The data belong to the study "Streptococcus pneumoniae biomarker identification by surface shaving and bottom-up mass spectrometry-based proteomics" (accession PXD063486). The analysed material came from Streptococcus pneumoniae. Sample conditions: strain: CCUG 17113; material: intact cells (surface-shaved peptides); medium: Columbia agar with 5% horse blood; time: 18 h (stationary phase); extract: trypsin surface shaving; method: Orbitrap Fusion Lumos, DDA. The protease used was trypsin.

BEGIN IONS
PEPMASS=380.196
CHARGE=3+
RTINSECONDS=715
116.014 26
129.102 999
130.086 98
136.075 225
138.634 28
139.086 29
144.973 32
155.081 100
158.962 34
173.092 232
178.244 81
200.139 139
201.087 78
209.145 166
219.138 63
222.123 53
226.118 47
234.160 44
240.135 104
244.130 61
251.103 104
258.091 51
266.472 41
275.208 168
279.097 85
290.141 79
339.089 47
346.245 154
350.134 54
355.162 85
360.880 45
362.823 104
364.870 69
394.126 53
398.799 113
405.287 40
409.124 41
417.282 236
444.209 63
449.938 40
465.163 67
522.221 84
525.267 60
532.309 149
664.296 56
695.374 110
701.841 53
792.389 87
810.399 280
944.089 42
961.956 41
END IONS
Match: AEKDYDAAKK
Posterior probability: 99%
Monoisotopic mass: 1137.5666 Da
Cleavages seen: 7 of 9
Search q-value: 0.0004
Precursor neutral mass: 1137.566 Da
Peaks accounted for: 129.102 is y(1)-H2O | 130.086 is y(1)-NH3 | 136.075 is imm(Y) | 173.092 is a(2) | 201.087 is b(2) | 209.145 is y(4)^2+ | 275.208 is y(2) | 346.245 is y(3) | 350.134 is internal-YDA | 394.126 is internal-DYD | 417.282 is y(4) | 444.209 is b(4) | 465.163 is internal-DYDA | 522.221 is internal-KDYD | 525.267 is y(9)-H2O^2+ | 532.309 is y(5) | 695.374 is y(6) | 792.389 is y(7)-H2O | 810.399 is y(7)